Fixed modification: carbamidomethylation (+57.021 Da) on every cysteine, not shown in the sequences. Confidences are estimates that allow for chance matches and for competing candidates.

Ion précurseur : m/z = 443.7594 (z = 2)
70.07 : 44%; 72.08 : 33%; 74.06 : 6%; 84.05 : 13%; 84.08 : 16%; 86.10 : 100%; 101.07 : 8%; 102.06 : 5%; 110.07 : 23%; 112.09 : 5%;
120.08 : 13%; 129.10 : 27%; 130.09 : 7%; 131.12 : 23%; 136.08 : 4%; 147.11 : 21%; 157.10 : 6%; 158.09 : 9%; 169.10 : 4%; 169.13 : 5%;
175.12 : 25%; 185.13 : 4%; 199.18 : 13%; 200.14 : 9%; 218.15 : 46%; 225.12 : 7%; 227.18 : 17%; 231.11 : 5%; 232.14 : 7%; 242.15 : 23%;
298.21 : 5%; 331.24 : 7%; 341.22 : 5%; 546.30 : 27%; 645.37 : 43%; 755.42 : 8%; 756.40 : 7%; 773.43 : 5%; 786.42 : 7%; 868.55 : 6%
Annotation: 175.12 [y1 +R], 232.14 [y2 +G], 546.30 [y5 +SQV], 645.37 [y6 +V], 773.43 [y7 +Q], 242.15 [b2 +LQ], 341.22 [b3 +V], 158.09 [y1-NH3], 755.42 [y7-H2O], 756.40 [y7-NH3], 225.12 [b2-NH3], 129.10 [internal-VG-CO], 157.10 [internal-VG], 72.08 [imm(V)], 84.05 [imm(Q-NH3)], 86.10 [imm(L/I)], 101.07 [imm(Q)], 112.09 [imm(R-NH3)]
Leading candidate: LQVSQVGR - 0.99
Modified residues: none
Elemental formula: C37H67N13O12
Error: +1.2 ppm
Share of listed intensity explained: 55%
Bonds covered: 5 of 7
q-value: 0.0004
Protein match: Histidinol-phosphatase (hisN2, A0ABY3YYN4)
Protein positions: 162-169
Organism: Streptomyces rimosus
Observed mass: 885.504 Da

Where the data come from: Sampled organism(s): Streptomyces rimosus subsp. rimosus. The digesting enzyme was trypsin. Acquisition was done on Q Exactive HF. Fragment m/z values are singly charged equivalents where a charge could be assigned, and as recorded otherwise.